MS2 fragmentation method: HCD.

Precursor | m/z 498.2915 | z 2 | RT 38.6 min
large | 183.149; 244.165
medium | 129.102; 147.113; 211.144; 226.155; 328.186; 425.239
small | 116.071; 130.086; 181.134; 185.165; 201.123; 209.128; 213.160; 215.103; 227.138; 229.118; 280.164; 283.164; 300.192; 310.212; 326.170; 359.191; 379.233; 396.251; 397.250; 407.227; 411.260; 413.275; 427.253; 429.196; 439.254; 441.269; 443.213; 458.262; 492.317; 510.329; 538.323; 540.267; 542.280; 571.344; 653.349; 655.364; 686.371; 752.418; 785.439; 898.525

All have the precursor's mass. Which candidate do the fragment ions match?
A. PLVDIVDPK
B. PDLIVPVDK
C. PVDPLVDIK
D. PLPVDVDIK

A
Matched fragment ions of the b and y series: 13 for A, 6 for B, 2 for C and 4 for D.

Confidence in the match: 0.99
What each peak is:
- y1-H2O, 129.102
- y1-NH3, 130.086
- y1, 147.113
- a2, 183.149
- int. LV-CO, 185.165
- int. DI-CO, 201.123
- b2, 211.144
- int. LV, 213.160
- int. VD, 215.103
- y2-H2O, 226.155
- y2-NH3, 227.138
- int. DI, 229.118
- y2, 244.165
- b3, 310.212
- int. LVD, 328.186
- y3, 359.191
- b4-H2O, 407.227
- b4, 425.239
- int. VDIV, 427.253
- int. LVDI, 441.269
- int. DIVD, 443.213
- y4, 458.262
- a5, 510.329
- b5, 538.323
- y5, 571.344
- y6, 686.371
- b7, 752.418
- y7, 785.439
- y8, 898.525